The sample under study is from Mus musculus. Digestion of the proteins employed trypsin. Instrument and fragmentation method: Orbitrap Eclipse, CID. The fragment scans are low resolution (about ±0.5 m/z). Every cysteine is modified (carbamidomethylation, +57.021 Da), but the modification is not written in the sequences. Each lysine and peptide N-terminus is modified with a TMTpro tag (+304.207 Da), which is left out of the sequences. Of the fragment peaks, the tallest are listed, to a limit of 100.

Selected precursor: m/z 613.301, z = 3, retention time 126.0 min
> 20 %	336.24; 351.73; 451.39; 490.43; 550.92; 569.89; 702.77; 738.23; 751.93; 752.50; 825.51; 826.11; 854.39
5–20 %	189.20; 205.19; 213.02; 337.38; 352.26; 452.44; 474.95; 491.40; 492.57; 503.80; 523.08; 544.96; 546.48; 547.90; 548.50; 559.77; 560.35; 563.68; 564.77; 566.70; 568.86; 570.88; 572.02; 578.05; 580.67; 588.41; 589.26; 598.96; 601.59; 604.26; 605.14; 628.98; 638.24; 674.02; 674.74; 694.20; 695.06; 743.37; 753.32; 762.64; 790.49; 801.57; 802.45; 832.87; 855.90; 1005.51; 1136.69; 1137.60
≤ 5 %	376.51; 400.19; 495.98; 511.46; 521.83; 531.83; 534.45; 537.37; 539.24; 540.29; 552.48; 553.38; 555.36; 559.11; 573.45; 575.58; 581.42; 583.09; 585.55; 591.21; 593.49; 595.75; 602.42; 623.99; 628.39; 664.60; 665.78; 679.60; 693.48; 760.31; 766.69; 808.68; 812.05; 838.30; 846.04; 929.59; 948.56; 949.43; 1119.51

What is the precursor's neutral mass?
First m/z − 1.00728, then × 3: 1836.881 Da.

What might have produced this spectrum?
ANPDPNCCLGVFGL
Reliability: very strong
Other candidates: n/a

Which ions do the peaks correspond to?
189.20: y(2) | 336.24: y(3) | 376.51: b(1) | 490.43: b(2) | 491.40: b(2) iso1 | 492.57: y(5) | 702.77: b(10)(2+) | 751.93: b(11)(2+) | 825.51: b(12)(2+) | 854.39: b(13)(2+) | 1136.69: y(10) | 1137.60: y(10) iso1